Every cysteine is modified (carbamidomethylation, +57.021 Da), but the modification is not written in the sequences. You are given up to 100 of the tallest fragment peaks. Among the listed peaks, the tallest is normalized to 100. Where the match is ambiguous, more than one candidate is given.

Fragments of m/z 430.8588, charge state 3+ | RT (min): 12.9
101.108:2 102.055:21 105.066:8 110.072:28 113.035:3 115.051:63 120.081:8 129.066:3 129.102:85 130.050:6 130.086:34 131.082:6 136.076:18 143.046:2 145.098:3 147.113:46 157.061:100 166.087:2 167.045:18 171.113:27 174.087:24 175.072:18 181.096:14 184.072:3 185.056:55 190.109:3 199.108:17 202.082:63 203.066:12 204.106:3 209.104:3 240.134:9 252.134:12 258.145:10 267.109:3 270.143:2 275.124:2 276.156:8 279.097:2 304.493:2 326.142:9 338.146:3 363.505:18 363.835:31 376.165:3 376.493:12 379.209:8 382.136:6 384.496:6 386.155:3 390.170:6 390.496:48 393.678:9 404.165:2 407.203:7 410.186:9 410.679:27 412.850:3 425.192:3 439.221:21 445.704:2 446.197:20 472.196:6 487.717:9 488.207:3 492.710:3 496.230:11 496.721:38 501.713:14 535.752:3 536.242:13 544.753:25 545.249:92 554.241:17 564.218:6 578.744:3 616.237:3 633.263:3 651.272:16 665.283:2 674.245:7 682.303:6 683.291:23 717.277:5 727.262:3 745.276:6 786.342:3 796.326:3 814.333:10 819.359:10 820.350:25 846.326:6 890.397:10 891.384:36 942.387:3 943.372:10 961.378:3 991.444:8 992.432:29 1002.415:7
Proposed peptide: SNPTAHEN(deam)YEK
Confidence: 99%
Error: +1.7 ppm | Source protein: Alpha-S1-casein (CSN1S1, P47710) | Residues: 168-178 | Species: Homo sapiens | Neutral mass: 1289.555 Da | Order not shown by the fragments: S1-N2
What each peak is: {"y9++": 545.249, "y1-H2O+": 129.102, "b2+": 202.082, "b2-NH3+": 185.056, "y1+": 147.113, "y8++": 496.721, "y7+": 891.384, "y1-NH3+": 130.086, "y9+++": 363.835, "y8+": 992.432, "imm(H)": 110.072, "PT-CO internal": 171.113, "y6++": 410.679, "y6+": 820.350, "a2+": 174.087, "y5+": 683.291, "y3+": 439.221, "imm(E)": 102.055, "y7++": 446.197, "imm(Y)": 136.076, "PT internal": 199.108, "y4+": 554.241, "PTAHEN(deam) internal": 651.272, "PT-H2O internal": 181.096, "y4-H2O+": 536.242, "PTA-H2O internal": 252.134, "y2-H2O+": 258.145, "y8-H2O++": 487.717, "y2+": 276.156, "PTAH internal": 407.203, "HEN(deam) internal": 382.136, "b10-NH3++": 564.218, "AH internal": 209.104, "b2-H2O+": 184.072, "HE internal": 267.109, "AHE internal": 338.146, "y8-NH3++": 488.207, "y5-H2O+": 665.283, "N(deam)Y internal": 279.097, "PTA internal": 270.143, "imm(K)": 101.108}

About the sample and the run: The origin of the sample is Homo sapiens. The study asks whether peptides from dietary cow's milk proteins pass into human breast milk. Breast milk from mothers drinking a cup of bovine milk daily was compared, in blinded assays, with milk from mothers on a strict dairy-free diet, using LC-MS/MS peptide identification alongside Western blot and ELISA. Conditions of this sample: material: breast milk. Acquired with HCD fragmentation.